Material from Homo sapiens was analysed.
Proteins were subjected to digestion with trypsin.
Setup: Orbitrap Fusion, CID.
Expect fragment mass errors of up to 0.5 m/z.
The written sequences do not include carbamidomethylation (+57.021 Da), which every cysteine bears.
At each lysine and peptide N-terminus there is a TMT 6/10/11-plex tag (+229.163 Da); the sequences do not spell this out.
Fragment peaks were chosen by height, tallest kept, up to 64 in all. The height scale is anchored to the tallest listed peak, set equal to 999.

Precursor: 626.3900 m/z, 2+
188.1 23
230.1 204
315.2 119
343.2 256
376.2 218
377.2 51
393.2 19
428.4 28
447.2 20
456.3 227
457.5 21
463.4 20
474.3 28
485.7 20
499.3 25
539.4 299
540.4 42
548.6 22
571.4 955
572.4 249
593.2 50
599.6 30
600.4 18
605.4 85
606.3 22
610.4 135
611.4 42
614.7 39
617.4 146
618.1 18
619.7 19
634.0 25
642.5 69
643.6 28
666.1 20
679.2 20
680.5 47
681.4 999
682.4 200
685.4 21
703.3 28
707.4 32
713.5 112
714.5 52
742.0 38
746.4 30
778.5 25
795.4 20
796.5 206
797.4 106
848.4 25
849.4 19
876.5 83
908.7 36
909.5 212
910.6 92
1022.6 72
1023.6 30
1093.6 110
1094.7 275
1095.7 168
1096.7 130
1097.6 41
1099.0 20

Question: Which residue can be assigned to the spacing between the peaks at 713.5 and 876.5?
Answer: Gap of 163.0 observed, consistent with residue mass 163.1 for tyrosine (Y).

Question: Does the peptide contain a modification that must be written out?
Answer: The answer is no.

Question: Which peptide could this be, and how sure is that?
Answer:
#1 LLDAAYK: confident

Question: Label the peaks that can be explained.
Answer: a1 at 315.2; b1 at 343.2; y1 at 376.2; y1 13C at 377.2; a2 at 428.4; b2 at 456.3; b2 13C at 457.5; y2 at 539.4; y2 13C at 540.4; b3 at 571.4; b3 13C at 572.4; y3 at 610.4; y3 13C at 611.4; p-18^2+ at 617.4; b4 at 642.5; b4 13C at 643.6; y4 at 681.4; y4 13C at 682.4; b5 at 713.5; b5 13C at 714.5; y5-18 at 778.5; y5 at 796.5; y5 13C at 797.4; b6 at 876.5; y6 at 909.5; y6 13C at 910.6